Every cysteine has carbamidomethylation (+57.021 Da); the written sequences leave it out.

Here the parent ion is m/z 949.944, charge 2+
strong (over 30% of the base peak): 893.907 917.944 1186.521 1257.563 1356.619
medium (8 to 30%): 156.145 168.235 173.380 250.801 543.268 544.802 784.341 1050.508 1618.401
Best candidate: IPM(ox)NAVAGESSFNTTTDK
Conf.: 0.60
Peak identities:
- y11, 1186.52
- y12, 1257.56
- y13, 1356.62
- b5, 543.27
- precursor-CH4SO++, 917.94

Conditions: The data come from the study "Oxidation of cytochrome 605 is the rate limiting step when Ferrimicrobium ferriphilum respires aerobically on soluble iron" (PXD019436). The sample originates from Ferrimicrobium acidiphilum DSM 19497. Protease for the digest: trypsin. Acquisition: HCD on Orbitrap Fusion.